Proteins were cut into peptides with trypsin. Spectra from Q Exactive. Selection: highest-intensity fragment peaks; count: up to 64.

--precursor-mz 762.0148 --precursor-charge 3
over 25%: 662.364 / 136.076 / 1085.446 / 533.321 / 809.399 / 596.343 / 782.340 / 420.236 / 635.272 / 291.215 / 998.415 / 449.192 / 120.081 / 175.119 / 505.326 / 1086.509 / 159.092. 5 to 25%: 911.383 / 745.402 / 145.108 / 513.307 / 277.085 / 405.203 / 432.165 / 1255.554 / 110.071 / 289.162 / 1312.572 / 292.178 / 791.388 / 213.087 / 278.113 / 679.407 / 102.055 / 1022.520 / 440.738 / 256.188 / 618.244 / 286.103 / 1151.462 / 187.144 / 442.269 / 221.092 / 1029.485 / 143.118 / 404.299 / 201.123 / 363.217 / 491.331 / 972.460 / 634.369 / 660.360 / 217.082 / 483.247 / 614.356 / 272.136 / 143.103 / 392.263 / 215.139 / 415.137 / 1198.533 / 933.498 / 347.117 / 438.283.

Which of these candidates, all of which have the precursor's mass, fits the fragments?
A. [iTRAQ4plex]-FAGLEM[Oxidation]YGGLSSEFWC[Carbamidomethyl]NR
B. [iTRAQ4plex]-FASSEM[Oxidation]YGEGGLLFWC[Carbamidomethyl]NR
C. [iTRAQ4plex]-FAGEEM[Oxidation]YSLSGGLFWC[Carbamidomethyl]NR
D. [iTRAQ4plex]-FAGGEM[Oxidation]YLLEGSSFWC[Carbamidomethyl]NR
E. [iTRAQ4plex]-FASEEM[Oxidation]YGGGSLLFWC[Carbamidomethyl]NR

A.

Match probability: 0.99
What each peak is:
b5: 662.364
imm. Y: 136.076
y8: 1085.446
b4: 533.321
b6: 809.399
y5: 782.340
b3: 420.236
y4: 635.272
y7: 998.415
y3: 449.192
imm. F: 120.081
y1: 175.119
a4: 505.326
b9: 1086.509
imm. W: 159.092
y6: 911.383
b6-CH4SO: 745.402
cleaved tag: 145.108
int(EM[Oxidation]): 277.085
y3-NH3: 432.165
y10: 1255.554
y2: 289.162
y11: 1312.572
b1: 292.178
b6-H2O: 791.388
int(YGG): 278.113
imm. E: 102.055
y4-NH3: 618.244
int(YG): 221.092
b8: 1029.485
int(LS): 201.123
b2: 363.217
b7: 972.460
a5: 634.369
int(SE): 217.082
y2-NH3: 272.136
y9: 1198.533
int(WC[Carbamidomethyl]): 347.117